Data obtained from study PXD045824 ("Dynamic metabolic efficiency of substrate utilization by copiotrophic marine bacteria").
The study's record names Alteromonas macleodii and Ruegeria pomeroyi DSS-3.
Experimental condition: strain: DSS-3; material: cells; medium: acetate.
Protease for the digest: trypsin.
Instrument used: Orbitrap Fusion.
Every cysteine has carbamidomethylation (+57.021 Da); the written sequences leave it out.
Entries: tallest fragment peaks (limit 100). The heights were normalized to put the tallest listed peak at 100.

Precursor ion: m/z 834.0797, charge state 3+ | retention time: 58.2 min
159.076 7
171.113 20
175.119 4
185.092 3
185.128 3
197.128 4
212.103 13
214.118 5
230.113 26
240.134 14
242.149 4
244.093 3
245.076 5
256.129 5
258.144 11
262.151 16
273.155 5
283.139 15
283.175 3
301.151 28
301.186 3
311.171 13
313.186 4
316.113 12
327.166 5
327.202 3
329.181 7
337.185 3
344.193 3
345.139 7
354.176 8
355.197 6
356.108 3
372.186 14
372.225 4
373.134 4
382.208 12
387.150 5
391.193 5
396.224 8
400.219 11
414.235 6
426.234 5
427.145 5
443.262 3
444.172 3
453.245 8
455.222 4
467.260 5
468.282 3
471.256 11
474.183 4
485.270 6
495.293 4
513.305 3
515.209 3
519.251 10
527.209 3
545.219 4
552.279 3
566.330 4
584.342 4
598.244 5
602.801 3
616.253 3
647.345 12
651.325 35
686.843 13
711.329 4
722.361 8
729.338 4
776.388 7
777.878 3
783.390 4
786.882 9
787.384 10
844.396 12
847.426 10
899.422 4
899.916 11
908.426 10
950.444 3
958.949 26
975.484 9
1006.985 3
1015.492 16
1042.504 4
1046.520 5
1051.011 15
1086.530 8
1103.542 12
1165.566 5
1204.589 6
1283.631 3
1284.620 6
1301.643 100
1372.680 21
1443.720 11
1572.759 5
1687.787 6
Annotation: 175.119 -> y1; 262.151 -> y2; 391.193 -> y3; 519.251 -> y4; 647.345 -> y5; 776.388 -> y6; 847.426 -> y7; 975.484 -> y8; 1046.520 -> y9; 1103.542 -> y10; 552.279 -> y10++; 1204.589 -> y11; 602.801 -> y11++; 1301.643 -> y12; 651.325 -> y12++; 1372.680 -> y13; 686.843 -> y13++; 1443.720 -> y14; 722.361 -> y14++; 1572.759 -> y15; 786.882 -> y15++; 1687.787 -> y16; 844.396 -> y16++; 908.426 -> y17++; 958.949 -> y18++; 1015.492 -> y19++; 1051.011 -> y20++; 1086.530 -> y21++; 1165.566 -> y23++; 171.113 -> b2; 258.144 -> b3; 329.181 -> b4; 400.219 -> b5; 471.256 -> b6; 584.342 -> b7; 1283.631 -> y12-H2O; 1284.620 -> y12-NH3; 777.878 -> y15-H2O++; 899.422 -> y17-H2O++; 899.916 -> y17-NH3++; 950.444 -> y18-NH3++; 1006.985 -> y19-NH3++; 1042.504 -> y20-NH3++; 240.134 -> b3-H2O; 311.171 -> b4-H2O; 382.208 -> b5-H2O; 453.245 -> b6-H2O; 566.330 -> b7-H2O; 301.186 -> a4; 372.225 -> a5; 443.262 -> a6; 159.076 -> internal-AS; 185.128 -> internal-AL; 212.103 -> internal-TQ-H2O; 214.118 -> internal-AAA; 230.113 -> internal-TQ; 244.093 -> internal-QD; 245.076 -> internal-DE; 256.129 -> internal-PTG; 301.151 -> internal-ASAA; 316.113 -> internal-DEA; 327.166 -> internal-APTG; 327.202 -> internal-AAAL; 345.139 -> internal-TQD; 373.134 -> internal-QDE; 387.150 -> internal-DEAA; 414.235 -> internal-ALTQ; 444.172 -> internal-QDEA; 455.222 -> internal-PTGAQ; 474.183 -> internal-TQDE; 787.384 -> y15++ 13C
Possible peptides:
1) VASAAALTQDEAAPTGAQAEKQESR | very high
Modified residues: none
Chemical formula: C102H170N32O41
Protein match: Phosphate acyltransferase (plsX, Q5LQJ6)
Residues: 347-371
Species: Ruegeria pomeroyi
Observed mass: 2499.217 Da